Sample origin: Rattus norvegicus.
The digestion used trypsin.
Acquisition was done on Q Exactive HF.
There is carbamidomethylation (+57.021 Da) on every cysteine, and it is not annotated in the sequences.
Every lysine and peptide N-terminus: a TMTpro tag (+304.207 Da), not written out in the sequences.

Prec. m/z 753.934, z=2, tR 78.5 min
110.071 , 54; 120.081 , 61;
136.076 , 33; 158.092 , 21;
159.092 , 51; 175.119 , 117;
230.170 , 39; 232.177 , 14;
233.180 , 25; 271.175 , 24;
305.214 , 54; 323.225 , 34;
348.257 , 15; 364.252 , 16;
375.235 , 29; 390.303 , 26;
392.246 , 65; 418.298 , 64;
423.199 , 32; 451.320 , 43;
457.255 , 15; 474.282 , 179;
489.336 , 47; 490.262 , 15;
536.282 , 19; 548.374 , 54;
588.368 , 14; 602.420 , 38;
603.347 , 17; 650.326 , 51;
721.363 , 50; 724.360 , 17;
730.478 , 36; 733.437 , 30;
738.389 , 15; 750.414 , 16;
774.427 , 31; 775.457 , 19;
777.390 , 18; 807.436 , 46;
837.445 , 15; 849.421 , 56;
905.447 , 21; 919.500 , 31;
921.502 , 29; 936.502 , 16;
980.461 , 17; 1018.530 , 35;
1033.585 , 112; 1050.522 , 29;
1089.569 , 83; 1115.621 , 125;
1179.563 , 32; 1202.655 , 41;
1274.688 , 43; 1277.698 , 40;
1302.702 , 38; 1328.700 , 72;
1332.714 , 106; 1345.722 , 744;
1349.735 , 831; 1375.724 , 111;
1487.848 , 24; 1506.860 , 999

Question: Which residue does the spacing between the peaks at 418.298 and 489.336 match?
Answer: The residue matching the gap of 71.038 is alanine (A), residue mass 71.037.

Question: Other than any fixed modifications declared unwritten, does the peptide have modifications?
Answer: No, none.

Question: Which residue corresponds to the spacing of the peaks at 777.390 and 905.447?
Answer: The distance between the peaks is 128.057, which fits the residue mass of glutamine (Q), 128.059.

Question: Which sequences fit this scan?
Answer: LALQTSDWIR, probability 99%

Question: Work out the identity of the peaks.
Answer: 158.092 -> y1-17, 159.092 -> W immonium, 175.119 -> y1, 271.175 -> y2-17, 305.214 -> tag ion, 390.303 -> a1, 418.298 -> b1, 457.255 -> y3-17, 474.282 -> y3, 489.336 -> b2, 536.282 -> y9-18^2+, 602.420 -> b3, 730.478 -> b4, 777.390 -> y6, 905.447 -> y7, 1018.530 -> y8, 1033.585 -> b7, 1089.569 -> y9, 1506.860 -> parent

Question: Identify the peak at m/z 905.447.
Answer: The annotation at m/z 905.447 is y7, which stands for the last 7 residues (QTSDWIR), charge 1+.

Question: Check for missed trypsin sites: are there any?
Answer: Count: 0.

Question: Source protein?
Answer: Nicotinamide-nucleotide adenylyltransferase (Nmnat3, F7F588), residues 70 to 79; number of other genes with the same peptide: 1.